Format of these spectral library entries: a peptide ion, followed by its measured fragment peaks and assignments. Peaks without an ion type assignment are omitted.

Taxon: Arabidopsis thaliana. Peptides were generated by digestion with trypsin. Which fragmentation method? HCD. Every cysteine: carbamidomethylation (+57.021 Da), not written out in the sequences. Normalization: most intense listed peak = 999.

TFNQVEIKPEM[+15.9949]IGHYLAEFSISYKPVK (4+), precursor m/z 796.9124
110.072	104	immonium H
120.081	439	immonium F
129.102	555	y1-18
130.086	98	y1-17
136.076	173	immonium Y
147.113	145	y1
169.133	97	int(PV-28)
173.129	67	int(SI-28)
183.113	44	int(SI-18)
197.129	71	int(PV)
201.123	66	int(SI)
221.128	999	a2
227.103	71	int(PE)
229.118	90	int(VE)
242.186	52	int(IK)
243.109	246	int(NQ)
246.181	53	y2
249.123	285	b2
262.118	42	int(FN)
292.165	55	int(YK)
325.223	59	y3-18
343.234	445	y3
345.155	24	b3-18
346.141	28	b3-17
361.217	55	y6^2
363.167	57	b3
471.223	69	int(NQVE)
471.326	94	y4
491.227	82	b4
634.392	62	y5
721.427	280	y6
834.511	95	y7
921.544	113	y8
1068.612	89	y9
1268.692	54	y11
1269.689	55	y11 iso1
1381.768	50	y12
Confidence: very strong

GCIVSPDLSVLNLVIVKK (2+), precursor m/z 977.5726
129.103	270	y1-18
130.086	39	y1-17
133.043	44	immonium C(cam)
147.113	50	y1
190.065	60	a2
218.060	999	b2
275.208	61	y2
300.119	59	int(SPD)
303.148	42	a3
326.171	228	int(PDL)
331.143	435	b3
374.277	98	y3
413.204	45	int(SPDL)
430.212	40	b4
487.360	107	y4
926.648	55	y8
Confidence: very strong

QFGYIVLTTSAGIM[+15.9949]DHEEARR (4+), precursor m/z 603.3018
110.072	244	immonium H
120.081	433	immonium F
131.082	141	int(SA-28)
136.076	999	immonium Y
141.066	51	int(SA-18)
159.076	136	int(SA)
175.120	353	y1
185.165	140	int(IV-28)
193.097	362	int(GY-28)
213.160	73	int(IV)
215.139	61	int(LT)
221.093	62	int(GY)
248.140	74	a2
259.110	108	b2-17
315.144	57	b3-18
368.161	156	int(FGY)
399.204	632	y6^2
478.209	191	b4-18
479.198	191	b4-17
481.248	52	int(FGYI)
496.221	115	b4
583.289	311	y10-64^2
591.293	196	b5-18
592.285	173	b5-17
609.303	61	b5
615.292	143	y10^2
618.809	183	y11-64^2
650.811	131	y11^2
662.325	286	y12-64^2
690.359	158	b6-18
691.350	127	b6-17
694.325	152	y12^2
708.364	64	b6
712.846	180	y13-64^2
744.846	175	y13^2
763.372	286	y14-64^2
780.375	54	y6-17
795.379	70	y14^2
797.398	213	y6
Confidence: very strong